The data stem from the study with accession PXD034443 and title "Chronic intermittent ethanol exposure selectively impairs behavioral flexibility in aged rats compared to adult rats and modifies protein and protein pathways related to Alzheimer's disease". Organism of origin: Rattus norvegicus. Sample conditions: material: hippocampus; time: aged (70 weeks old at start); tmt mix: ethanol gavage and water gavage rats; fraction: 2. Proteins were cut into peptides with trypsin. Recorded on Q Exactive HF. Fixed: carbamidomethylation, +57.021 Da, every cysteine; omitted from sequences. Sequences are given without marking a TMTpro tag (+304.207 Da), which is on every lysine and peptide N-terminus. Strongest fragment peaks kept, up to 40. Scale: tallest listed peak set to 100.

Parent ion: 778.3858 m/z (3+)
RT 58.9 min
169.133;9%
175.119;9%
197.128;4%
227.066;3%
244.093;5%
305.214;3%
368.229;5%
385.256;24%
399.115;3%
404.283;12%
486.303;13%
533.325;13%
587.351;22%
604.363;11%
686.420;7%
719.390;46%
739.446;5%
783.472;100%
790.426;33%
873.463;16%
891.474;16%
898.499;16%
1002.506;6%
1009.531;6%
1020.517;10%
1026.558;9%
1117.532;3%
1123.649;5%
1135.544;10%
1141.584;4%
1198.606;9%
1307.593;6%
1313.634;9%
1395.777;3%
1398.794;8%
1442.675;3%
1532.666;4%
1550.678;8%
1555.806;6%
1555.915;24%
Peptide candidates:
- VEADATEN(+0.98)GDQDPVTTPLR [99%]
PTMs: deamidation on N8
Elemental formula: C91[13C]7H158N24[15N]2O39
Theoretical neutral mass: 2332.1355 Da
Precursor error: +0.0 ppm
Share of listed intensity explained: 89%
Source protein: Bridge-like lipid transfer protein family member 3A (Bltp3a, A0A8I5ZTR4)
Residues: 190-208
Precursor neutral mass: 2332.136 Da
What each peak is: internal-PV-CO at 169.13 | y(1) at 175.12 | internal-PV at 197.13 | internal-DQ at 244.09 | intact tag at 305.21 | y(3)-NH3 at 368.23 | y(3) at 385.26 | b(1) at 404.28 | y(4) at 486.30 | b(2) at 533.33 | y(5) at 587.35 | b(3) at 604.36 | y(6) at 686.42 | b(4) at 719.39 | y(7) at 783.47 | b(5) at 790.43 | b(6)-H2O at 873.46 | b(6) at 891.47 | y(8) at 898.50 | b(7)-H2O at 1002.51 | y(9)-NH3 at 1009.53 | b(7) at 1020.52 | y(9) at 1026.56 | b(8)-H2O at 1117.53 | b(8) at 1135.54 | y(10) at 1141.58 | y(11) at 1198.61 | b(10) at 1307.59 | y(12) at 1313.63 | y(13) at 1442.68 | b(12)-H2O at 1532.67 | b(12) at 1550.68